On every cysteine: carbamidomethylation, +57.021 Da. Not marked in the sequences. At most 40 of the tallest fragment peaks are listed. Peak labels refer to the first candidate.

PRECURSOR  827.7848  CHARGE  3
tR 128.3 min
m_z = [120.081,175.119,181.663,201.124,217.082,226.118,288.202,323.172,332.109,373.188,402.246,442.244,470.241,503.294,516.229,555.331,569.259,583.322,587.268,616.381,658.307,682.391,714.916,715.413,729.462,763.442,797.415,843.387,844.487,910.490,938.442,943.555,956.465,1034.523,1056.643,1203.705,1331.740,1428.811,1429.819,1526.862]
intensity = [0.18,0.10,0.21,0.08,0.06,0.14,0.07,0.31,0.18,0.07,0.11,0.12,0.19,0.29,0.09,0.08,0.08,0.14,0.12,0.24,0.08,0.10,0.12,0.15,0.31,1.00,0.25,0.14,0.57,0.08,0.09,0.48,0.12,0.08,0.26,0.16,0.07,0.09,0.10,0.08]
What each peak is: immonium F 120.081, y1 175.119, b2 217.082, int PQ 226.118, y2 288.202, int PPQ 323.172, b3 332.109, int PQF 373.188, y3 402.246, int PPQF 470.241, y4 503.294, b5 516.229, b6-H2O 569.259, int PPQFL 583.322, b6 587.268, y5 616.381, b7 658.307, int PPQFLV 682.391, y12^2 714.916, y12^2 13C 715.413, y6 729.462, y13^2 763.442, b9 843.387, y7 844.487, y8 943.555, b10 956.465, y9 1056.643, y10 1203.705, y12 1428.811, y12 13C 1429.819
Peptide matches:
- TDDLAAAQGIPPQFLVDILTNLR: 0.99
PTMs: none
Mass error: +2.0 ppm
Share of listed intensity explained: 84%
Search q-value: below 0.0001
Species: Mycobacterium tuberculosis
Neutral mass: 2480.333 Da
Stretches of unproven order: T1-D2, L4-A5, Q8-G9, P12-Q13

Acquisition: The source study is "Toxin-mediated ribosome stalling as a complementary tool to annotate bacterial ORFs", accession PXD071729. Organism(s): Mycobacterium tuberculosis H37Rv. Proteins were digested with trypsin. Instrument for these spectra: Orbitrap Eclipse.